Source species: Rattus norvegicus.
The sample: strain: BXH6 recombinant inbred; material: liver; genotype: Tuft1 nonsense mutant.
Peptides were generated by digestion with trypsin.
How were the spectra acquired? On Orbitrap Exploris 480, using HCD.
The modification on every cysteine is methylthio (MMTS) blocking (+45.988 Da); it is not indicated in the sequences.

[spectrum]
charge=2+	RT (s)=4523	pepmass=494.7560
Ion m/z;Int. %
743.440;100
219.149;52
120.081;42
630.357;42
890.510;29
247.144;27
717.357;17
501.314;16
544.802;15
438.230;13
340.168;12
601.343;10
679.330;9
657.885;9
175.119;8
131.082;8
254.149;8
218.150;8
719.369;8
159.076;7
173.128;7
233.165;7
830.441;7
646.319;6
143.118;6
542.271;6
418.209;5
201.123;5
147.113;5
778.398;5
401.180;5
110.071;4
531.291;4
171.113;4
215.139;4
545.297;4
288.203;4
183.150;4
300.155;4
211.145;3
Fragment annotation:
m/z 175.119: y1+ +R
m/z 531.291: y5+
m/z 717.357: y7+ +DA
m/z 830.441: y8+ +L
m/z 159.076: b2+ +TG
m/z 254.149: b3-H2O+
m/z 131.082: a2+
What it could be:
1. TGLDAEGLGR, probability 0.90
Mods: none
Error: -1.1 ppm
Matched intensity: 11%
Backbone bonds with an ion: 4 of 9
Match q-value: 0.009
From protein: Synaptotagmin-10 (Syt10, O08625)
Residues: 469-478
Organism: Rattus norvegicus
Neutral mass: 987.497 Da
Order not shown by the fragments: T1-G2, D4-A5, E6-G9
Probably mixed in: VFLENVIR, 2+, precursor 495.29. Ions: b2+ 247.144, y2+ 288.203, y4+ 501.314, y5+ 630.357, y6+ 743.440, y7+ 890.510